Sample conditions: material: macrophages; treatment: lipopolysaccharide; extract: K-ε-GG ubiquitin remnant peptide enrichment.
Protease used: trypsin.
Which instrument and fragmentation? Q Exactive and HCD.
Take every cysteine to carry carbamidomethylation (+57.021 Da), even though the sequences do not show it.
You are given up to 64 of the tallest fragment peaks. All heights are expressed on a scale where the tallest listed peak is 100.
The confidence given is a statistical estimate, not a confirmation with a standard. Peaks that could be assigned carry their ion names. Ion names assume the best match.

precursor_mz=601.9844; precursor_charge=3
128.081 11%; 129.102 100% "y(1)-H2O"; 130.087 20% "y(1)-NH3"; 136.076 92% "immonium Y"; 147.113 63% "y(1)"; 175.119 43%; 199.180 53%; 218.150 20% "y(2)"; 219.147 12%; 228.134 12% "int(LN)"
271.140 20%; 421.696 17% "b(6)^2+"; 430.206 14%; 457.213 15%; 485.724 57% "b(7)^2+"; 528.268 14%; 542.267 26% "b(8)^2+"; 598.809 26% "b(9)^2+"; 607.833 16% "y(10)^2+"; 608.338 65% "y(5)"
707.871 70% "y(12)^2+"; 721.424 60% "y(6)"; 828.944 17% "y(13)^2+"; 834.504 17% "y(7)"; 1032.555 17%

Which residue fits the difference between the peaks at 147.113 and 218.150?
Observed difference: 71.037. Matching residue: alanine (A). Residue mass: 71.037.

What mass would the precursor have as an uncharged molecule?
Subtract 1.00728 from the m/z and multiply the result by 3: 1802.931 Da.

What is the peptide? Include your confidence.
FK[+114.0429]AEHDQLLLNYAK
ID confidence: 0.99

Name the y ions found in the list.
y1, y2, y5, y6, y7, y10, y12 and y13.